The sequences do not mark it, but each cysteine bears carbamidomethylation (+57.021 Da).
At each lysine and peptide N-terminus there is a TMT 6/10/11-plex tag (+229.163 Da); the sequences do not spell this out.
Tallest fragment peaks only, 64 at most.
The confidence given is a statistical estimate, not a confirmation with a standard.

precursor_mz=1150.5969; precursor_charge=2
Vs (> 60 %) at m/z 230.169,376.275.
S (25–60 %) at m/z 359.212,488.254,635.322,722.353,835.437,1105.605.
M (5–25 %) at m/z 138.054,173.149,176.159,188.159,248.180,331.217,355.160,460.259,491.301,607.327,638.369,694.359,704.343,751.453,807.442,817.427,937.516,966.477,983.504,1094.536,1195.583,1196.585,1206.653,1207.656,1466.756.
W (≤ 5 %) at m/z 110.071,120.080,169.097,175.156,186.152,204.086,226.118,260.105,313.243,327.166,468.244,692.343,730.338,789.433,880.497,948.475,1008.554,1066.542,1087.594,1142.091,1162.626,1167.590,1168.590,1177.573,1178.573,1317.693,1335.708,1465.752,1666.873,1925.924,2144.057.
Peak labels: {"y1 +K": 376.275, "y2 +D": 491.301, "y3 +F": 638.369, "y4 +L": 751.453, "y5 +E": 880.497, "y6 +G": 937.516, "y7 +A": 1008.554, "y8 +P": 1105.605, "y9 +T": 1206.653, "y11 +MQ": 1465.752, "b1 +E": 359.212, "b2 +E": 488.254, "b3 +F": 635.322, "b4 +S": 722.353, "b5 +I": 835.437, "b6 +M": 966.477, "b7 +Q": 1094.536, "b8 +T": 1195.583, "y8-H2O": 1087.594, "y10-NH3": 1317.693, "b4-H2O": 704.343, "b5-H2O": 817.427, "b6-H2O": 948.475, "b8-H2O": 1177.573, "a1": 331.217, "a2": 460.259, "a3": 607.327, "a4": 694.359, "a5": 807.442, "a7": 1066.542, "a8": 1167.590, "parent-NH3++": 1142.091, "internal PA": 169.097, "internal PAG": 226.118, "internal MQ": 260.105, "internal QTP": 327.166, "internal PAGE": 355.160, "internal PAGEL": 468.244, "imm. F": 120.080, "whole tag": 230.169, "a8 isotope": 1168.590, "b8-H2O isotope": 1178.573, "b8 isotope": 1196.585, "y9 isotope": 1207.656}
First choice: EEFSIMQTPAGELFDK
Conf.: 99%
Other contenders: -
Mods: only the fixed ones; Mass error: -0.8 ppm; Explained intensity: 89%; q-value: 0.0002; From protein: Stalled ribosome sensor GCN1 (Gcn1, E9PVA8); Position in protein: 761-776; Species: Mus musculus; Order taken from the database: none

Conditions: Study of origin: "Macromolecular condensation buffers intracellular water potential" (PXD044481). Sample from Mus musculus. The sample: material: primary lung fibroblasts; tmt channels: control, hypoosmotic, hyperosmotic, low temperature, high temperature (duplicates) mixed in one run. The sample was digested using trypsin. Recorded with HCD fragmentation (instrument: Q Exactive).